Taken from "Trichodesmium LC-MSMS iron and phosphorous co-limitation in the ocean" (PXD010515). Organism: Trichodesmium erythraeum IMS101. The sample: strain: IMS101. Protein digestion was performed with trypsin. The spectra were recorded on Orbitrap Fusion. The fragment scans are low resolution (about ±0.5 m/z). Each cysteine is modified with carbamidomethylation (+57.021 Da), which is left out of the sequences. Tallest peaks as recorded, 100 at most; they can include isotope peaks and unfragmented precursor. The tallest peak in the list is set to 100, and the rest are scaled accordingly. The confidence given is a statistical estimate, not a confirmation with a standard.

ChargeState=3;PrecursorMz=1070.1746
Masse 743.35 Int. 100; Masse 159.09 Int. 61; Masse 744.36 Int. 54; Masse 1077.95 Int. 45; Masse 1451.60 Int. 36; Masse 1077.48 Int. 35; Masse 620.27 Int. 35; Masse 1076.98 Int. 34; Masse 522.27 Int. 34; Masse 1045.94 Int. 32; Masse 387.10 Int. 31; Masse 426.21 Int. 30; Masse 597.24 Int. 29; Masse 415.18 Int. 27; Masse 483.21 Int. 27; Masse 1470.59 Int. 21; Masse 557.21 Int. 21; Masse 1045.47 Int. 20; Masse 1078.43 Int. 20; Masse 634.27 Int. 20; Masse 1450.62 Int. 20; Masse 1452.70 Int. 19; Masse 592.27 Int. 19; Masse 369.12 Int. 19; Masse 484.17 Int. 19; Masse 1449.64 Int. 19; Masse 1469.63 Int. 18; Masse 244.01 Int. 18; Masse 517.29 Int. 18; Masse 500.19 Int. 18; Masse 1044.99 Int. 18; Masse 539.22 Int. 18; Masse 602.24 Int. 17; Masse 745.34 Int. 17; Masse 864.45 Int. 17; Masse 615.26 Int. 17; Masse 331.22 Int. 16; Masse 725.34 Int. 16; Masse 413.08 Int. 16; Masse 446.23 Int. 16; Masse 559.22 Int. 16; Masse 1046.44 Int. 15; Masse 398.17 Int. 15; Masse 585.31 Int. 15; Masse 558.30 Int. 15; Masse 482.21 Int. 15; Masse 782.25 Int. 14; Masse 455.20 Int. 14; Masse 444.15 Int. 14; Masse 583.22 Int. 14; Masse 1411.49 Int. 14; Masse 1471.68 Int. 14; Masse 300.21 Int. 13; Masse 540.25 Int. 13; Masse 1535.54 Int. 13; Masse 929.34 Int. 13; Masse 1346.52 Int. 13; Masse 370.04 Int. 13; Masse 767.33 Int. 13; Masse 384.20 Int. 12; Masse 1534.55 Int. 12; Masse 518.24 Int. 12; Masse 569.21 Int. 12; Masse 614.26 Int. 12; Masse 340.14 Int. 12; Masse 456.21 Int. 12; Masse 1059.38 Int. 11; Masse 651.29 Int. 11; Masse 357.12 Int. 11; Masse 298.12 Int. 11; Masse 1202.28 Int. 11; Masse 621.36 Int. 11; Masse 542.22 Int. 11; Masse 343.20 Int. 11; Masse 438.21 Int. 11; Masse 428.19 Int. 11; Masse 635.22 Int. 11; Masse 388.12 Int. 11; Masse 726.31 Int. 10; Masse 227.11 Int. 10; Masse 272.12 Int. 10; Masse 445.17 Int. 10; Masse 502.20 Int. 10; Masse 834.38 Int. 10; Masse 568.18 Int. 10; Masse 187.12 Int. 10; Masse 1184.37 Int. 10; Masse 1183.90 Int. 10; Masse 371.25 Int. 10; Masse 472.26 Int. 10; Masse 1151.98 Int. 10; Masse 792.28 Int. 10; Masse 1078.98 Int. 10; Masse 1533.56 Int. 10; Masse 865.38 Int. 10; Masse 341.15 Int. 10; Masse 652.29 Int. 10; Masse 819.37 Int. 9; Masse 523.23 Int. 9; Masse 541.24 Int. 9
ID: EAWLDQVTIPATNVHPM(+15.99)ETGSGDPEADALK
P(correct): 0.90
Competing matches: none found
Protein: 6-phosphogluconolactonase (pgl, Q118T7) | Protein positions: 87-116 | Observed mass: 3207.502 Da | Residues the ladder does not order: E1-W3, Q6-V7, T8-I9, P10-H15, P16-T19, G20-E25, A28-K30
Fragment annotation:
| m/z | ion |
|---|---|
| 331.22 | y3 |
| 446.23 | y4 |
| 517.29 | y5 |
| 1059.38 | y11 |
| 1533.56 | y15 |
| 767.33 | y15^2+ |
| 1077.48 | y21^2+ |
| 1184.37 | y23^2+ |
| 387.10 | b3 |
| 500.19 | b4 |
| 615.26 | b5 |
| 428.19 | y4-H2O |
| 369.12 | b3-H2O |
| 482.21 | b4-H2O |
| 597.24 | b5-H2O |
| 725.34 | b6-H2O or y7-H2O |
| 743.35 | y7 or b6 |
| 159.09 | imm. W |
| 388.12 | b3 M+1 |